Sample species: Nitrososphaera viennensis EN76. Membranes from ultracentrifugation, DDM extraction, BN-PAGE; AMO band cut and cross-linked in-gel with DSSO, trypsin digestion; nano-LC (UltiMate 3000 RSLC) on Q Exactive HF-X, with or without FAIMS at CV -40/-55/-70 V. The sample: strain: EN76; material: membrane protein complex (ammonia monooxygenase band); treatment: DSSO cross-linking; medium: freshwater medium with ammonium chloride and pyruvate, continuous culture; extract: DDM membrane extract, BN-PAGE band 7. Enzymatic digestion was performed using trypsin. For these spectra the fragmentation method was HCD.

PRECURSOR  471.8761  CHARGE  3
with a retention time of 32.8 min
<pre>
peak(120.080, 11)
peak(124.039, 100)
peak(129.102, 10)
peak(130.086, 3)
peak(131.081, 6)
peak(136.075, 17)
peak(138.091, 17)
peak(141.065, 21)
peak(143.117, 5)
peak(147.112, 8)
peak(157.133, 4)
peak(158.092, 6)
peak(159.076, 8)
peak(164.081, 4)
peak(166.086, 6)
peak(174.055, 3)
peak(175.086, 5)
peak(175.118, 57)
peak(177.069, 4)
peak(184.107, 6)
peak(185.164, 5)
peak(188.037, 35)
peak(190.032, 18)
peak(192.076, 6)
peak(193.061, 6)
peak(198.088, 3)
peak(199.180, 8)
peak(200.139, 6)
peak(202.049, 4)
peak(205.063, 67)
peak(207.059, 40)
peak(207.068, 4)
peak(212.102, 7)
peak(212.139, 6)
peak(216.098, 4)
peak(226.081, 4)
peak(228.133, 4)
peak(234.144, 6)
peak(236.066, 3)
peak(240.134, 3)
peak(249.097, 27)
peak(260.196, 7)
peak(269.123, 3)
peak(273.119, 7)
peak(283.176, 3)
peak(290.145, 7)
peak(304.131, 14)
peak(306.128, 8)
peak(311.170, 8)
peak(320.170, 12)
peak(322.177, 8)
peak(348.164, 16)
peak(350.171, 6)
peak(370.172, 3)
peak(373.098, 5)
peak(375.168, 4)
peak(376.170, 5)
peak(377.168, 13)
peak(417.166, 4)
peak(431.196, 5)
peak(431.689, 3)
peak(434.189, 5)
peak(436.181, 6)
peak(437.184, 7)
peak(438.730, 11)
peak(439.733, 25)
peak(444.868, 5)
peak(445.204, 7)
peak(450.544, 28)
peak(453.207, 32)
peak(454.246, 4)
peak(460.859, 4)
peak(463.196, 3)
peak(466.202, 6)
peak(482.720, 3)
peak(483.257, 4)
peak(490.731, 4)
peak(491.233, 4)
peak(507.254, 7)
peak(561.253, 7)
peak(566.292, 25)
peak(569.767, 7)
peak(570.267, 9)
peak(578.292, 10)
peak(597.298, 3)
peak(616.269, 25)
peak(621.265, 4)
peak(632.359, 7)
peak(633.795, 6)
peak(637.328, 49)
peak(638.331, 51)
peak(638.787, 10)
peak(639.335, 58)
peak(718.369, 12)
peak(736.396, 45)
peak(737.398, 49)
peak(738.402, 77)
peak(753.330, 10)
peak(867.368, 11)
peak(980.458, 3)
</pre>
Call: M[+15.9949]GASALNHYYDR
Estimated confidence: secure
Molecular formula: C60H88N18O20S
Theoretical neutral mass: 1412.6143 Da
Matched intensity: 29%
Bond coverage: 10 of 11
Source protein: Protoheme IX farnesyltransferase (ctaB-1, A0A060HMV6)
Protein's organism: Nitrososphaera viennensis
Peptide ends: one end was not made by the enzyme
Order not fixed by the main ion series: S4-A5
Peak identities:
immonium Y	136.075
b2-CH4SO	141.065
y1-NH3	158.092
y1	175.118
a2	177.069
internal-GAS-H2O	198.088
b2	205.063
b3-CH4SO	212.102
internal-GAS	216.098
y2-NH3	273.119
y2	290.145
b5-CH4SO	370.172
y5++	377.168
y6++	434.189
y3-NH3	436.181
precursor-CH4SO+++	450.544
y3	453.207
precursor-NH3+++	466.202
b6-CH4SO	483.257
y7++	490.731
y7++ iso1	491.233
y9-NH3++	561.253
y9++	569.767
y9++ iso1	570.267
b7-CH4SO	597.298
y4	616.269
y11++	633.795
y5	753.330
y6	867.368
y7	980.458